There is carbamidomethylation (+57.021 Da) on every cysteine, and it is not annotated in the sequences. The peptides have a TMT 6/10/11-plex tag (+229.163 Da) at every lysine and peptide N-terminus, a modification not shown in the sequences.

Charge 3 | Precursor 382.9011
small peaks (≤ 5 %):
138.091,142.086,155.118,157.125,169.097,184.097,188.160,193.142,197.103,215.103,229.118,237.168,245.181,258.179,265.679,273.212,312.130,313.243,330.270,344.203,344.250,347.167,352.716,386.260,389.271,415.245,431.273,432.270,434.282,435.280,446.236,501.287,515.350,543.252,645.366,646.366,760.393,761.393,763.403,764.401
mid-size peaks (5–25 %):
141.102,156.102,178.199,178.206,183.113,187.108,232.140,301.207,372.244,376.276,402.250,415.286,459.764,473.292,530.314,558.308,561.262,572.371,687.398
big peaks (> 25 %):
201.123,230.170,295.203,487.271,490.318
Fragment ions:
230.17	cleaved tag
273.21	a(1)
301.21	b(1)
344.25	a(2)
372.24	b(2)
376.28	y(1)
473.29	y(2)-17
487.27	b(3)
490.32	y(2)
530.31	a(4)
558.31	b(4)
Top candidate: AADAVNK
Estimated probability: 0.95
Not ruled out: -
Modifications: only the fixed ones | Precursor error: +0.4 ppm | Matched intensity: 46% | Bond coverage: 6 of 6 | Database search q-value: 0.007 | Source protein: Sorting nexin-2 (Snx2, Q9CWK8) | Residues: 288-294 | Order not fixed by the main ion series: none

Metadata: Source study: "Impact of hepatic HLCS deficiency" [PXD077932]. The sample analysed here came from Mus musculus. Conditions of this sample: run type: fraction series; material: liver; genotype: Hlcs floxed; time: 24 h fasted; tmt mix: eGFP-injected control and iCre-injected Hlcs liver knockout; fraction: 14. The protein sample was treated with trypsin for digestion. How were the spectra acquired? On Orbitrap Fusion Lumos, using HCD.